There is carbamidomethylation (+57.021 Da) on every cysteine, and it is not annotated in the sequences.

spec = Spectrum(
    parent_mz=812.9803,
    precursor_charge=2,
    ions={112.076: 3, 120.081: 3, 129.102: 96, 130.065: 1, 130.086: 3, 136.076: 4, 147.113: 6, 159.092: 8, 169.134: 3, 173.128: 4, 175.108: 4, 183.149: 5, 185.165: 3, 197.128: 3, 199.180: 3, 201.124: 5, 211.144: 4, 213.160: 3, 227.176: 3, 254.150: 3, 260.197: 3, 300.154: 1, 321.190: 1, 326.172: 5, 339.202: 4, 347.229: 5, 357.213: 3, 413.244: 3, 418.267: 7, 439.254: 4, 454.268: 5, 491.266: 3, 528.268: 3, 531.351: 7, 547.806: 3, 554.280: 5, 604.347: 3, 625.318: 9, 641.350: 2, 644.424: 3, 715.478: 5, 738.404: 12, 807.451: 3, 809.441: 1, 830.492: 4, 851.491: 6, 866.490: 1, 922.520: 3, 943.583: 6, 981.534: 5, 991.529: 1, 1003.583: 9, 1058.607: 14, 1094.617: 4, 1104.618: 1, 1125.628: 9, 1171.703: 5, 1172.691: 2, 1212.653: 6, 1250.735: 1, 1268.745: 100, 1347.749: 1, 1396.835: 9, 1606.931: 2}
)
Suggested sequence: [+27.9949]-SIKPIDLDAIIASIK (moderate); else S[+27.9949]IKPIDLDAIIASIK (very weak)
Source protein: Pyruvate dehydrogenase E1 component subunit beta (SMACR_01215, A0A8S8ZN94)
Location: 290-304
Observed mass: 1623.946 Da
Peak labels (first sequence):
y_1 +K	147.113
y_2 +I	260.197
y_3 +S	347.229
y_4 +A	418.267
y_5 +I	531.351
y_6 +I	644.424
y_7 +A	715.478
y_8 +D	830.492
y_9 +L	943.583
y_10 +D	1058.607
y_11 +I	1171.703
y_12 +P	1268.745
y_13 +K	1396.835
b_3 +[+27.9949]-SIK	357.213
b_4 +P	454.268
b_9	981.534
b_9^2	491.266
b_10 +I	1094.617
b_10^2	547.806
b_11^2 +I	604.347
y_1-H2O	129.102
y_1-NH3	130.086
y_12-H2O	1250.735
b_3-H2O	339.202
b_13-H2O	1347.749
a_2	201.124
internal PI-CO	183.149
internal II-CO	199.180
internal PI	211.144
internal II	227.176
internal LDA	300.154
internal PID	326.172
internal PIDL	439.254
internal PIDLD	554.280
internal PIDLDA	625.318

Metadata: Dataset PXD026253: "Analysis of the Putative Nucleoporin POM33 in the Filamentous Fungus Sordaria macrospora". Species: Sordaria macrospora. Recorded for this sample: material: mycelium; medium: biomalt maize medium (BMM), liquid; time: 3 days growth; extract: anti-TagRFP-T pulldown, in-gel tryptic digest. Cleavage enzyme: trypsin. The instrument used was Q Exactive HF. Where isotope peaks gave a fragment's charge, it was converted to its singly charged m/z.